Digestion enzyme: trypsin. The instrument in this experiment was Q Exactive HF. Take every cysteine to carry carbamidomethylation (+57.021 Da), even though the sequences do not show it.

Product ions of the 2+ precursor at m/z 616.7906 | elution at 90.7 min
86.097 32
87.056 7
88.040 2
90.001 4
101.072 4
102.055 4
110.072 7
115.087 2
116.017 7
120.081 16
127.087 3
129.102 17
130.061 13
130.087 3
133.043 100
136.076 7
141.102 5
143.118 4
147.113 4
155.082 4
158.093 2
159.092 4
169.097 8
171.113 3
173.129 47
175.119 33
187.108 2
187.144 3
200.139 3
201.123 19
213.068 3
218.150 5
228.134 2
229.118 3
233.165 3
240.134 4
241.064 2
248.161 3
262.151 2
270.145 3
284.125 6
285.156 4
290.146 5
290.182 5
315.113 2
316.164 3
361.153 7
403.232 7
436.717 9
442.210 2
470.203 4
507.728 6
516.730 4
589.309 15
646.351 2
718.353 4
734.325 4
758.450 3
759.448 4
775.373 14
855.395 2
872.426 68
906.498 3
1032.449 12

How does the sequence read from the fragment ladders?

Given a precursor m/z of 616.7906 and a charge of 2+, the neutral mass equals 1231.567 Da.

y ions, from the C-terminus, starting at water plus a proton (19.018):
y1 175.119: +156.101 = R
y2 290.146: +115.027 = D
y3 403.232: +113.086 = L/I
y4 589.309: +186.077 = W
y5 718.353: +129.044 = E
y6 775.373: +57.020 = G
y7 872.426: +97.053 = P
y8 1032.449: +160.023 = C(+57.02)
The gap from the last y ion to the whole peptide (MH+) is 200.12, which corresponds to a gap that may be L/I + S, or T + V (this step gives no order)

b series from the N-terminal end, starting value H+ (1.007):
b2 201.123: +200.116 = a gap that may be L/I + S, or T + V (this step gives no order)
b3 361.153: +160.030 = C(+57.02)

From these steps alone: <200.116>CPGEWLDR. Any L could be I.

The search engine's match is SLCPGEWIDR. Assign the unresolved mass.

Gap 200.116 -> SL (200.116)
Peptide mass: 1231.566 Da (calculated).

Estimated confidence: 98%
Annotated peaks: 86.097 is imm(L/I), 88.040 is imm(D), 102.055 is imm(E), 127.087 is int. PG-CO, 133.043 is imm(C(cam)), 155.082 is int. PG, 158.093 is y1-NH3, 159.092 is imm(W), 173.129 is a2, 175.119 is y1, 201.123 is b2, 229.118 is int. ID, 284.125 is int. PGE, 290.146 is y2, 315.113 is int. CPG, 361.153 is b3, 403.232 is y3, 436.717 is y7²⁺, 470.203 is int. PGEW, 507.728 is y8-H2O²⁺, 516.730 is y8²⁺, 589.309 is y4, 718.353 is y5, 775.373 is y6, 855.395 is y7-NH3, 872.426 is y7, 1032.449 is y8